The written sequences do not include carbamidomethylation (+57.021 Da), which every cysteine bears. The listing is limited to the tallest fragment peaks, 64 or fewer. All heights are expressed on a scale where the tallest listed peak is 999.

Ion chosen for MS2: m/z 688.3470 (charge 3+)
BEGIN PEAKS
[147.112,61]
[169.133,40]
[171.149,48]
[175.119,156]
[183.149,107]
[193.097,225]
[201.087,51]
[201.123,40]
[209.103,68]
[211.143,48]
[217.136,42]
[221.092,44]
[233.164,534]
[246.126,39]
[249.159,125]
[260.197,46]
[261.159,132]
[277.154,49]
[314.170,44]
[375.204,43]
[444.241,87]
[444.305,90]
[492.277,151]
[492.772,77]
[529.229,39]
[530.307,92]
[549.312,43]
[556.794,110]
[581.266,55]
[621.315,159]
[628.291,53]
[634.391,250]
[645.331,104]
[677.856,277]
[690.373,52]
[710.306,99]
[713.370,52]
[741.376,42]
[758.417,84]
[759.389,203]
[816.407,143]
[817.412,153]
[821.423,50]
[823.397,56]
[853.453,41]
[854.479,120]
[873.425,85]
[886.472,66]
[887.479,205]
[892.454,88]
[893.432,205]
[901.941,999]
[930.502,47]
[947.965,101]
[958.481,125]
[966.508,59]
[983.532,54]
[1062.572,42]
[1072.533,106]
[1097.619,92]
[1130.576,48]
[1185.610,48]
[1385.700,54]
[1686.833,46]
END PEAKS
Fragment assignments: 175.119 y1+, 444.305 y3+, 983.532 y9+, 492.277 y9++, 556.794 y10++, 621.315 y11++, 677.856 y12++, 759.389 y13++, 816.407 y14++, 873.425 y15++, 901.941 y16++, 958.481 y17++, 261.159 b2+, 713.370 y6-NH3+, 966.508 y9-NH3+, 893.432 y16-NH3++, 233.164 a2+, 249.159 YL-CO internal, 277.154 YL internal
Candidate: FLGNNYLEEGPVGNDIRR 99%
Elemental formula: C90H139N27O29
Intensity explained: 52%
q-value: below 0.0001
From protein: AMP deaminase 1 (Ampd1, Q3V1D3)
Position in protein: 698-715
Stretches of unproven order: G10-D15, I16-R17

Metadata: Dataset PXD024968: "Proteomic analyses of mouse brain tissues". Sample species: Mus musculus. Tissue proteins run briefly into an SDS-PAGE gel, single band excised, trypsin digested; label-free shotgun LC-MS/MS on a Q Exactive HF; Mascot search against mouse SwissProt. Protease for the digest: trypsin. The mass spectrometer used was Q Exactive HF, with HCD as the fragmentation method.